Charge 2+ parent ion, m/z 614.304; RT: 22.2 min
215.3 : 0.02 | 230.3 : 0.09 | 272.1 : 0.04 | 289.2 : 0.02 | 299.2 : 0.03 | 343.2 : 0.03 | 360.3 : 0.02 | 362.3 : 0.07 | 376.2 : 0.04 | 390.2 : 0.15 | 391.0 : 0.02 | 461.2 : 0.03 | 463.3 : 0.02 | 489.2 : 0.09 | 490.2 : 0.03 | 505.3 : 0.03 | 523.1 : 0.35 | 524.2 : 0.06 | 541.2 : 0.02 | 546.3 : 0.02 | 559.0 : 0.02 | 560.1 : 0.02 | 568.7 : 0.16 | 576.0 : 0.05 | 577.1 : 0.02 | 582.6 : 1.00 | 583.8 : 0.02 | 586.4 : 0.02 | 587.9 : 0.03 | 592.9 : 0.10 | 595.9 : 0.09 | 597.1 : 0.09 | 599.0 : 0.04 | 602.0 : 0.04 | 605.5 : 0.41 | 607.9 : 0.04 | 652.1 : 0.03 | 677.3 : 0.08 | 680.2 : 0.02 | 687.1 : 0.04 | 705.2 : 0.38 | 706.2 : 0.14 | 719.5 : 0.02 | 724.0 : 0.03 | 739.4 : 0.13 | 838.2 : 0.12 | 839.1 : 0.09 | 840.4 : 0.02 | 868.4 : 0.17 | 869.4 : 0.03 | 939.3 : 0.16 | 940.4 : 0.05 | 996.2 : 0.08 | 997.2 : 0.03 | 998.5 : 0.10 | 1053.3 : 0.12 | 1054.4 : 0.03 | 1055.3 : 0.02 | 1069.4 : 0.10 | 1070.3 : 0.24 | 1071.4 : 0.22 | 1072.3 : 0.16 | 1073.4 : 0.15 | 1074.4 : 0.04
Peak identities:
y3 +GGR	289.2
y4 +A	360.3
y5 +Y	523.1
y6 +E	652.1
y7 +S	739.4
y8 +V	838.2
b1 +[TMT6plex]-C[Carbamidomethyl]	390.2
b2 +V	489.2
b3 +S	576.0
b4 +E	705.2
b5 +Y	868.4
b6 +A	939.3
b7 +G	996.2
b8 +G	1053.3
y3-NH3	272.1
y4-NH3	343.2
b4-H2O	687.1
a2	461.2
parent-H2O²⁺	605.5
b1 isotope	391.0
b2 isotope	490.2
y5 isotope	524.2
b3 isotope	577.1
b4 isotope	706.2
b5 isotope	869.4
b6 isotope	940.4
b7 isotope	997.2
b8 isotope	1054.4
Ranked matches:
* [TMT6plex]-C[Carbamidomethyl]VSEYAGGR, 99%
PTMs: a TMT 6/10/11-plex tag on the N-terminus and carbamidomethylation on C1
Chemical formula: C48[13C]4H83N14[15N]O17S
Intensity explained: 46%
Bond coverage: 8 of 8
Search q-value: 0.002
Source protein: 3',5'-cyclic-AMP phosphodiesterase 4A (Pde4a, O89084)

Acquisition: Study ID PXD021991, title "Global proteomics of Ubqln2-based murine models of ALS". Species listed for the study: Homo sapiens and Mus musculus. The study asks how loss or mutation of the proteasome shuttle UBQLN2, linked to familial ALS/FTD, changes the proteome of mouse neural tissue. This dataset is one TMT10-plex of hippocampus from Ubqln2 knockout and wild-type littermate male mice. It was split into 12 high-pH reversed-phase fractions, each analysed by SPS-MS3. Sample conditions: material: hippocampus; tmt channels: Ubqln2 knockout and wild type littermates mixed; method: TMT10-plex SPS-MS3, Orbitrap Fusion; fraction: 11. Protein digestion was performed with trypsin. How were the ions fragmented? By CID. Fragment m/z values are accurate only to about 0.5.